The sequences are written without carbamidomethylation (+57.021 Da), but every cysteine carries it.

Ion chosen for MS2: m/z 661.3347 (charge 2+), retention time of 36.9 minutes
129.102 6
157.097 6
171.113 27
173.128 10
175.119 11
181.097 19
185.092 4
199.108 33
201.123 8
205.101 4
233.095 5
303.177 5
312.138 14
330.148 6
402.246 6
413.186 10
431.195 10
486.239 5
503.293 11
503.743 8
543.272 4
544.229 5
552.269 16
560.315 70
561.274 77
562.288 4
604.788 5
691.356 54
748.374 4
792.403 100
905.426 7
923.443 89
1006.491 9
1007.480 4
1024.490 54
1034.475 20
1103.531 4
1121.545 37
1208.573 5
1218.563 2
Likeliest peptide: LSPTMTMGTVQR
Reliability: almost certain
PTMs: none; Precursor error: +1.4 ppm; Bonds covered: 11 of 11; Protein match: Dihydrolipoyllysine-residue acetyltransferase component of pyruvate dehydrogenase complex, mitochondrial (DLAT, P10515); Protein positions: 226-237; Observed mass: 1320.655 Da; Order not shown by the fragments: none
Peak identities:
- 157.10: SP-CO internal
- 171.11: PT-CO internal
- 173.13: a2
- 175.12: y1
- 181.10: PT-H2O internal
- 185.09: SP internal
- 199.11: PT internal
- 201.12: b2
- 205.10: TM-CO internal
- 233.10: TM internal
- 303.18: y2
- 312.14: PTM-H2O internal
- 330.15: PTM internal
- 402.25: y3
- 431.20: PTMT internal
- 503.29: y4
- 503.74: y9-H2O++
- 552.27: y10-H2O++
- 560.32: y5
- 561.27: y10++
- 604.79: y11++
- 691.36: y6
- 792.40: y7
- 905.43: y8-H2O
- 923.44: y8
- 1024.49: y9
- 1103.53: y10-H2O
- 1121.55: y10
- 1208.57: y11

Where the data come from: The sample analysed here came from Homo sapiens. Note that fragmentation was by HCD.